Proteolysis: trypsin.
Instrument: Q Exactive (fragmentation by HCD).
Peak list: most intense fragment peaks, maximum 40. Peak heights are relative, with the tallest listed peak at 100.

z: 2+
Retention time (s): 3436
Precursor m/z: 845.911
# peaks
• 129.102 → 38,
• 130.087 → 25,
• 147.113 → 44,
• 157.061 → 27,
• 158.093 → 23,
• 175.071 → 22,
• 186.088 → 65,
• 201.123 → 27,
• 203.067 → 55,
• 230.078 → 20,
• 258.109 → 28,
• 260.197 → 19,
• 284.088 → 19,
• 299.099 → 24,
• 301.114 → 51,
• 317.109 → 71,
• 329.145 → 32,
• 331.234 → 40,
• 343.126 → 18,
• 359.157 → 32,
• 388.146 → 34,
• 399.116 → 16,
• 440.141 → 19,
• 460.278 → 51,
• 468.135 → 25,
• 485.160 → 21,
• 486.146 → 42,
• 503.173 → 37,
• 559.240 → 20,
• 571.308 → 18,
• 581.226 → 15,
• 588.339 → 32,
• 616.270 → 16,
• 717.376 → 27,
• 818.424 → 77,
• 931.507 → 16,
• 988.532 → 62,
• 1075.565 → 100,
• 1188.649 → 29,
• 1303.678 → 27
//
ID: SDNADLSGITEQEALK
Probability correct: 99%
Other contenders: none in contention
Mods: none
Molecular formula: C69H115N19O30
Explained intensity: 87%
Bond coverage: 14 of 15
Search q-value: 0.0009
Specificity: one end was not made by the enzyme
Order not shown by the fragments: S1-D2
Ions assigned: y1-H2O+ (129.102); y1-NH3+ (130.087); y1+ (147.113); int. NA-CO (158.093); a2+ (175.071); int. NA (186.088); int. LS (201.123); b2+ (203.067); int. DN (230.078); int. EQ (258.109); y2+ (260.197); b3-H2O+ (299.099); int. DNA (301.114); b3+ (317.109); int. QEA (329.145); y3+ (331.234); int. TEQ (359.157); b4+ (388.146); y4+ (460.278); b5-H2O+ (485.160); b5-NH3+ (486.146); b5+ (503.173); y5-NH3+ (571.308); y5+ (588.339); y6+ (717.376); y7+ (818.424); y8+ (931.507); y9+ (988.532); y10+ (1075.565); y11+ (1188.649); y12+ (1303.678)